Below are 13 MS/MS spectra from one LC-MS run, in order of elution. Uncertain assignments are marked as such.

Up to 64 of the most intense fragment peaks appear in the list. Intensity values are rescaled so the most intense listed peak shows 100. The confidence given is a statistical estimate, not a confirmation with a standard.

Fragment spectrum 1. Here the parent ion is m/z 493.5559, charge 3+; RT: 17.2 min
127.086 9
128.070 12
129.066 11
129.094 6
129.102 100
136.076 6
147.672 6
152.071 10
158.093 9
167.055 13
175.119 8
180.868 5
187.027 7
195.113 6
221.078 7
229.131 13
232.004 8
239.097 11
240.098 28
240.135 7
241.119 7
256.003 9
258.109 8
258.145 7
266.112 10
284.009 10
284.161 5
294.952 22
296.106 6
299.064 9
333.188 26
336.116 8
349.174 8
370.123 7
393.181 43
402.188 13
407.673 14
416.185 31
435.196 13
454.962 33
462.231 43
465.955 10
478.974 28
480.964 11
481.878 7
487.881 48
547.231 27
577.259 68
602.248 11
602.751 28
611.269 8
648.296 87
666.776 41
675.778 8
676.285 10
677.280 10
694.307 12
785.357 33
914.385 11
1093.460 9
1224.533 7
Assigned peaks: nothing assigned
Plausible peptides: not identified
Observed mass: 1477.646 Da

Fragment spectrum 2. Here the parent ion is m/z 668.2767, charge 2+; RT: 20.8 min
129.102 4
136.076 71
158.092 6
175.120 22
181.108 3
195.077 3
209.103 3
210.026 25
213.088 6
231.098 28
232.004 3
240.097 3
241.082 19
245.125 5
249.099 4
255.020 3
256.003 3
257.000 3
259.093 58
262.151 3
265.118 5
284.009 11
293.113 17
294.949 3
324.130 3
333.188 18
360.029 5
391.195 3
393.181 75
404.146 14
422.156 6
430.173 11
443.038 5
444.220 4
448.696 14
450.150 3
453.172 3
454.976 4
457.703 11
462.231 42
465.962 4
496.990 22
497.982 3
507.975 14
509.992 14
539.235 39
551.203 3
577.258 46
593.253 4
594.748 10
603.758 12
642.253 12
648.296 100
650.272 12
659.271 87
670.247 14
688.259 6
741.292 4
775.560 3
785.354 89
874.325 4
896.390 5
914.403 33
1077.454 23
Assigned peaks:
ion	m/z
Y immonium	136.08
y1-17	158.09
y1	175.12
HA-28 internal	181.11
HA internal	209.10
a2	231.10
b2-18	241.08
y2-17	245.13
b2	259.09
y2	262.15
Q[Deamidated]Y-28 internal	265.12
Q[Deamidated]Y internal	293.11
HAD internal	324.13
y3	333.19
y7^2+	393.18
b3-18	404.15
b3	422.16
YEH internal	430.17
y4-18	444.22
y8-18^2+	448.70
EHAD internal	453.17
y8^2+	457.70
y4	462.23
y9^2+	539.24
b4	551.20
y5	577.26
y10-18^2+	594.75
y10^2+	603.76
y6	648.30
p-18^2+	659.27
b5-18	670.25
b5	688.26
b6-18	741.29
y7	785.35
b7	874.33
y8-18	896.39
y8	914.40
y9	1077.45
Plausible peptides:
1. EQ[Deamidated]YEHADEASR (confidence 0.99)
Modified residues: deamidation on Q2; Intensity explained: 83%; Organism: Homo sapiens; Observed mass: 1334.539 Da

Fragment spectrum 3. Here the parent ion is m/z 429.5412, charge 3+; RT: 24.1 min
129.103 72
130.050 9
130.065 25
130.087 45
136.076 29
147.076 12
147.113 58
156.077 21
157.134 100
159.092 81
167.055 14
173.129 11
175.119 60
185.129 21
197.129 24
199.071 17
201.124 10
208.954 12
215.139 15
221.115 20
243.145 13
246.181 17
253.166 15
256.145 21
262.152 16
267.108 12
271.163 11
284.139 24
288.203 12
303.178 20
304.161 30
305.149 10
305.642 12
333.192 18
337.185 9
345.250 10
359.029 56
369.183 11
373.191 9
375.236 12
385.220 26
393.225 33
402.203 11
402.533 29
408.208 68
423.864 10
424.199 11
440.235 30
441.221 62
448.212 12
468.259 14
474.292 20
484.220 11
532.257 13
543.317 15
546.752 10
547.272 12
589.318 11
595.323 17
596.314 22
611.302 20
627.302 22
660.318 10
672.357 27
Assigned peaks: nothing assigned
Plausible peptides: not identified
Observed mass: 1285.602 Da

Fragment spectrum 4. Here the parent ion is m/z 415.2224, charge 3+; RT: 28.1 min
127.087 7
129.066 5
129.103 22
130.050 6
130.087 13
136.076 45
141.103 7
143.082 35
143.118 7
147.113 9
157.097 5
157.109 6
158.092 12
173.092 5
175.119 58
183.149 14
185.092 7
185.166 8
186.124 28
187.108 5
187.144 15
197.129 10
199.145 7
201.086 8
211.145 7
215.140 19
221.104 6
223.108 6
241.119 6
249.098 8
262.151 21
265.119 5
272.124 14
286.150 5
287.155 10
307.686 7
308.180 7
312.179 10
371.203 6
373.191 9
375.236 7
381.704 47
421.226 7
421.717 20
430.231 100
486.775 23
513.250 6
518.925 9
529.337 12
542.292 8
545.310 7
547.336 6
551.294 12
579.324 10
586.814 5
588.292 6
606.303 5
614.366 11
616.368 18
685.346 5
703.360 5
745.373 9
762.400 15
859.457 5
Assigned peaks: nothing assigned
Plausible peptides: no reliable match
Observed mass: 1242.645 Da

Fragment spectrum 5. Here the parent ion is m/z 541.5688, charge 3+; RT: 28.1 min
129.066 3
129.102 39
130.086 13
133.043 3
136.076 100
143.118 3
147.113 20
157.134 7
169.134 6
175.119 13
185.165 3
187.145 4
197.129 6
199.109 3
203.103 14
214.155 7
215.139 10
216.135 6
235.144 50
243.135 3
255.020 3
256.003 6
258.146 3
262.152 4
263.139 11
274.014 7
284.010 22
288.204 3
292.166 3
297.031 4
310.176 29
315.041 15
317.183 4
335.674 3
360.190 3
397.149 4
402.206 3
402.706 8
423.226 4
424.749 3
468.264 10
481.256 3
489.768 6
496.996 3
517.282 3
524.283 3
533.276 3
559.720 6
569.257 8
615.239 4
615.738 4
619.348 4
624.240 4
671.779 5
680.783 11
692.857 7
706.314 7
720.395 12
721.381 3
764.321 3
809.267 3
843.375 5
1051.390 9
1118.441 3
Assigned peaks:
ion	m/z
y1-18	129.10
y1-17	130.09
C(cam) immonium	133.04
Y immonium	136.08
y1	147.11
LE-28 internal	215.14
a2	235.14
LE internal	243.14
b2	263.14
y2-18	292.17
y2	310.18
HSGD internal	397.15
y9^2+	559.72
y5	569.26
y10-18^2+	615.24
y10-18^2+ M+1	615.74
y10^2+	624.24
y11-18^2+	671.78
y11^2+	680.78
y6	706.31
y7	843.38
y9	1118.44
Plausible peptides:
1. YVLEC[Carbamidomethyl]DHHSGDYK (confidence 0.99)
Modified residues: carbamidomethylation on C5; Intensity explained: 59%; Organism: Homo sapiens; Observed mass: 1621.685 Da

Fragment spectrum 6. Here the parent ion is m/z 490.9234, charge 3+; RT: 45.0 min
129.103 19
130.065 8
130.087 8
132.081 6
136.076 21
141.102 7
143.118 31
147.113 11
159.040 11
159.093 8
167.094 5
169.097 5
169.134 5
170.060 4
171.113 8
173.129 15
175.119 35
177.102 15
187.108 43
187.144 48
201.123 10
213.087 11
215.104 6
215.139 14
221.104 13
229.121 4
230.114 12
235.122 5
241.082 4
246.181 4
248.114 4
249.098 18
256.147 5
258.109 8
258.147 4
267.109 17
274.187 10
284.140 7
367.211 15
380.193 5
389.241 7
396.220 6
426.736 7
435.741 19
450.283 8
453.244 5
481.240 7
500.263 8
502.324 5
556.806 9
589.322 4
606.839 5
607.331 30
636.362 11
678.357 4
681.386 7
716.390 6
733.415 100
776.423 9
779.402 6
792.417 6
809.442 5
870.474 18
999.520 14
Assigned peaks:
ion	m/z
y1-18	129.10
y1-17	130.09
y1	147.11
b2	258.15
y6^2+	367.21
y7-18^2+	426.74
y7^2+	435.74
y8^2+	500.26
y6-17	716.39
y6	733.42
y7	870.47
y8	999.52
Plausible peptides:
1. KEN[Deamidated]VQ[Deamidated]HSKLEEK (confidence 0.30)
2. KENVQ[Deamidated]HSKLEEK as its M+1 isotope (confidence 0.15)
Deamidation and a 13C precursor both add about 1 Da.
Observed mass: 1469.748 Da

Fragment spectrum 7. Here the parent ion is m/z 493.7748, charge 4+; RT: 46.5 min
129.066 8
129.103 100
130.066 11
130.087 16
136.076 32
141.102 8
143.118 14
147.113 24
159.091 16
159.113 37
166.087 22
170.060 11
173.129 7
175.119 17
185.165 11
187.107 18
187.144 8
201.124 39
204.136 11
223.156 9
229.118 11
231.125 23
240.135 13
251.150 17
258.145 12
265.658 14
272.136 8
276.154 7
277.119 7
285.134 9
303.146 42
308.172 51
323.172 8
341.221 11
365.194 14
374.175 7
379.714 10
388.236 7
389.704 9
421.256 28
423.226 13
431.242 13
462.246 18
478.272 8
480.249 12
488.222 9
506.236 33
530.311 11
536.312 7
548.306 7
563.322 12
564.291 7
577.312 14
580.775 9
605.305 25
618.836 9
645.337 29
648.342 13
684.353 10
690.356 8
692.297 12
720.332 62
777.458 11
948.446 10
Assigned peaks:
ion	m/z
y1-18	129.10
y2-17^2+	130.07
y1-17	130.09
Y immonium	136.08
a2	143.12
y1	147.11
y2-18	258.15
y2	276.15
b3	308.17
b4	421.26
y3	423.23
y4	536.31
y8^2+	563.32
y9-17^2+	618.84
y6	777.46
Plausible peptides:
1. AVHLPSGGQYK[Carbamidomethyl]IQIFEK (confidence 0.65)
2. [Carbamidomethyl]-AVHLPSGGQYKIQIFEK (confidence 0.05)
The peaks do not settle the modification site.
Observed mass: 1971.070 Da

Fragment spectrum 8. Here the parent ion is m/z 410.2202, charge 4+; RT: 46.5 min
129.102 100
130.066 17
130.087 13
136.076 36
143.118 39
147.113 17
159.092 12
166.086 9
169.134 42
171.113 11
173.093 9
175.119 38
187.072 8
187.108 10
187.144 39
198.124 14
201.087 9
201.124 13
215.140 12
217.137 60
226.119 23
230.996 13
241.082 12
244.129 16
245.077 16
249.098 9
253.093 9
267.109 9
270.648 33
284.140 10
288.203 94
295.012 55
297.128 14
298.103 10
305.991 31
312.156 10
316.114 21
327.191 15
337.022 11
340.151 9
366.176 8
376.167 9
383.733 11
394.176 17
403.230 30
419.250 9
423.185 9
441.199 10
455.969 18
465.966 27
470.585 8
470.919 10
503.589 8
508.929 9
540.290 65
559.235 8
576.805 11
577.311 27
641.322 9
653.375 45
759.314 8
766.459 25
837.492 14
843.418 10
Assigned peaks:
ion	m/z
y1	175.12
a2	201.12
y4^2+	270.65
y2	288.20
EAD-18 internal	298.10
EAD internal	316.11
y5^2+	327.19
LHN[Deamidated] internal	366.18
y6^2+	383.73
y3	403.23
y7^2+	419.25
y12^3+	470.59
y12^3+ M+1	470.92
y13^3+	508.93
y4	540.29
y10^2+	576.81
y11^2+	641.32
y5	653.38
y6	766.46
y7	837.49
Plausible peptides:
1. LN[Deamidated]KEADEALLHN[Deamidated]LR (confidence 0.90)
2. LNKEADEALLHN[Deamidated]LR as its M+1 isotope (confidence 0.05)
Deamidation and a 13C precursor both add about 1 Da.
Modified residues: deamidation on N2 and deamidation on N12; Intensity explained: 36%; Organism: Homo sapiens; Observed mass: 1636.852 Da

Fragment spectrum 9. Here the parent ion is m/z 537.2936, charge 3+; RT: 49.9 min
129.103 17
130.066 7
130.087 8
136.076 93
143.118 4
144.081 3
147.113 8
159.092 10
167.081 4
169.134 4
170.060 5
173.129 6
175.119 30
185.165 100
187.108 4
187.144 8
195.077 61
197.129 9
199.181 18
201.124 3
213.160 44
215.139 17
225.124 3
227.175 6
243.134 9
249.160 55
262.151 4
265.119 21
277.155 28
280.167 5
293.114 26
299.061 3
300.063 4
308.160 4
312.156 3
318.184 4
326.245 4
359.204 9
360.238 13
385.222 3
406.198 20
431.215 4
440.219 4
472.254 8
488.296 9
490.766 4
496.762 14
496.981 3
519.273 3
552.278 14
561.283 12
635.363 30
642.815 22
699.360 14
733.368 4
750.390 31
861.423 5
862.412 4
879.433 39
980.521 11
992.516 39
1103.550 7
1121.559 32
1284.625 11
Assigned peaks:
ion	m/z
Y immonium	136.08
y1	175.12
a2	185.17
IL-28 internal	199.18
b2	213.16
EL-28 internal	215.14
EL-18 internal	225.12
IL internal	227.18
EL internal	243.13
LY-28 internal	249.16
YE-28 internal	265.12
LY internal	277.16
YE internal	293.11
y5^2+	318.18
b3	326.25
y3	360.24
LYE internal	406.20
y7-18^2+	431.22
y7^2+	440.22
y4	488.30
y8^2+	496.76
y9-18^2+	552.28
y9^2+	561.28
y5	635.36
y10^2+	642.82
y11^2+	699.36
y6-17	733.37
y6	750.39
y7-18	861.42
y7-17	862.41
y7	879.43
y8	992.52
y9-18	1103.55
y9	1121.56
y10	1284.63
Plausible peptides:
1. VILYELEN[Deamidated]FQGKR (confidence 0.99)
Modified residues: deamidation on N8; Intensity explained: 78%; Organism: Homo sapiens; Observed mass: 1608.859 Da

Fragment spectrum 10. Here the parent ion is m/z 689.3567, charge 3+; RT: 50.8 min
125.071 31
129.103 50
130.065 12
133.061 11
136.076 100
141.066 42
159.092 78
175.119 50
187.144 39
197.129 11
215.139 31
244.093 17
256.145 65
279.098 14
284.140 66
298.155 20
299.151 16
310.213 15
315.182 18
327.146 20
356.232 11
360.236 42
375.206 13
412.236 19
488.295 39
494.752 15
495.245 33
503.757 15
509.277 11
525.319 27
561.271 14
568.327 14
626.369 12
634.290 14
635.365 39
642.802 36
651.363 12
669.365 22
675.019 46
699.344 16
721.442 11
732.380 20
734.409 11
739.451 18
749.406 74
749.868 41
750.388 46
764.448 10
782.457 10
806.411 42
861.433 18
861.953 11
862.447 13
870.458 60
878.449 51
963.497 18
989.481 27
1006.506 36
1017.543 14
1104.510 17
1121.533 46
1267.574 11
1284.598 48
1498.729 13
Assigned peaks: nothing assigned
Plausible peptides: not identified
Observed mass: 2065.048 Da

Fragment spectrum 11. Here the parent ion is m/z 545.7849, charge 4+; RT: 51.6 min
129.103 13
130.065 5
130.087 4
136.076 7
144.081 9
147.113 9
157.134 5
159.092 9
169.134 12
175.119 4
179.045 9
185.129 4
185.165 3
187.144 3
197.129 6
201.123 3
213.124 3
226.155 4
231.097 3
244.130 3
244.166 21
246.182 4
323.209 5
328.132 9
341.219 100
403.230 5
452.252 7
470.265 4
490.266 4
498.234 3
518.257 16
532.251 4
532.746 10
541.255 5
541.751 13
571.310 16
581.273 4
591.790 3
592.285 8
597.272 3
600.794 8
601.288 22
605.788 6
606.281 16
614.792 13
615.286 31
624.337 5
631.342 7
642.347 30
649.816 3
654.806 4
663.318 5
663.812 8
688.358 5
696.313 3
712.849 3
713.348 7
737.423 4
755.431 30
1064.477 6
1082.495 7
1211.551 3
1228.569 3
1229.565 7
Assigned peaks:
ion	m/z
y1-18	129.10
y1-17	130.09
y1	147.11
LA-28 internal	157.13
W immonium	159.09
PV-28 internal	169.13
LA internal	185.13
PV internal	197.13
y2-18	226.16
TE internal	231.10
b2	244.13
y2	244.17
y3-18	323.21
y3	341.22
y4-18	452.25
y4	470.27
b8^2+	498.23
b9-18^2+	532.75
b9^2+	541.75
y5	571.31
b10-18^2+	606.28
b10^2+	615.29
y6-18	624.34
y6	642.35
b11-18^2+	654.81
b11^2+	663.81
b5	696.31
b12^2+	713.35
y7-18	737.42
y7	755.43
b9-18	1064.48
b9	1082.50
b10-18	1211.55
b10	1229.57
Plausible peptides:
1. DKQ[Deamidated]WHLEGSFPVLATEPPK (confidence 0.95)
Modified residues: deamidation on Q3; Intensity explained: 69%; Organism: Homo sapiens; Observed mass: 2179.110 Da

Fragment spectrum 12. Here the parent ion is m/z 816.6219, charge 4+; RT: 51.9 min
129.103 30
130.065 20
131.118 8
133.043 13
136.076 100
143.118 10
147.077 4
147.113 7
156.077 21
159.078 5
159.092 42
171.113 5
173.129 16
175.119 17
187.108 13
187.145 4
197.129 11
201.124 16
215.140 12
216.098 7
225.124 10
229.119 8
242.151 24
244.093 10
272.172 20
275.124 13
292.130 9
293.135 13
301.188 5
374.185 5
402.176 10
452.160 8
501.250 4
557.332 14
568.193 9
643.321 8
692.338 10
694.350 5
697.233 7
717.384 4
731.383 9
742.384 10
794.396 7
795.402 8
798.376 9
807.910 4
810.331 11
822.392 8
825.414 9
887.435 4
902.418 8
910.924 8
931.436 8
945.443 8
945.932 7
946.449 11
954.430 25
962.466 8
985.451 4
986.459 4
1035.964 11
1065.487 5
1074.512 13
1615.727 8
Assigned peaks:
ion	m/z
C(cam) immonium	133.04
Y immonium	136.08
y1	156.08
W immonium	159.09
QS internal	216.10
b2-17	225.12
b2	242.15
y2-18	275.12
YQ internal	292.13
y2	293.14
a3	301.19
SGAW internal	402.18
C[Carbamidomethyl]YQ internal	452.16
y4	568.19
b6	643.32
y5	697.23
b7	742.38
y6	810.33
b8	902.42
y15^2+	954.43
y16^2+	1035.96
b9	1065.49
Plausible peptides:
1. IQSGAWVC[Carbamidomethyl]YQYPGYRGYQYILEC[Carbamidomethyl]DHH (confidence 0.90)
Modified residues: carbamidomethylation on C8 and carbamidomethylation on C23; Intensity explained: 48%; Organism: Homo sapiens; Observed mass: 3262.458 Da

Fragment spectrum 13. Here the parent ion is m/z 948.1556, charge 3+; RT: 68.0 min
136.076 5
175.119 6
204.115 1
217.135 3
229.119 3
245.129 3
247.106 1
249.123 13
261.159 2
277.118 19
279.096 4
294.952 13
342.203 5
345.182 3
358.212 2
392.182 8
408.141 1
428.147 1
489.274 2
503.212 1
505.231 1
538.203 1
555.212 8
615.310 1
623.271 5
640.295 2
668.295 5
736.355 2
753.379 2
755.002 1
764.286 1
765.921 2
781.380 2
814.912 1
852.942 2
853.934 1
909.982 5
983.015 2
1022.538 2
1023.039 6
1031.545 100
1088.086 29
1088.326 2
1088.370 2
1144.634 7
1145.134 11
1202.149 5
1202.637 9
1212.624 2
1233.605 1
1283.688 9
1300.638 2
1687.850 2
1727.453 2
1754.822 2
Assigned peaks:
ion	m/z
Y immonium	136.08
y1	175.12
PF-28 internal	217.14
DL internal	229.12
PF internal	245.13
a2	249.12
FL internal	261.16
b2	277.12
YD internal	279.10
DLL internal	342.20
LPF internal	358.21
YDL internal	392.18
EYD internal	408.14
b4	555.21
b5	668.30
y12^2+	765.92
b6	781.38
y14^2+	852.94
y16^2+	983.02
y17-18^2+	1022.54
y17-17^2+	1023.04
y17^2+	1031.55
y18^2+	1088.09
y19^2+	1144.63
y19^2+ M+1	1145.13
y20^2+	1202.15
y9-17	1212.62
y21^2+	1283.69
y14-17	1687.85
Plausible peptides:
1. FEYDLLPFLSSTISPYYRQSLFR (confidence 0.90)
Modified residues: none; Intensity explained: 80%; Organism: Homo sapiens; Observed mass: 2841.445 Da

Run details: organism=Homo sapiens. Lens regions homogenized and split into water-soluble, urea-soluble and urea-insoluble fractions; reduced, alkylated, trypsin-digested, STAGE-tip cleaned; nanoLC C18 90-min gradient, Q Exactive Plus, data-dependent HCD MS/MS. Recorded for this sample: material: lens fiber cells; extract: urea-insoluble fraction; lens region: inner nucleus. Enzyme: trypsin. Ions fragmented via HCD.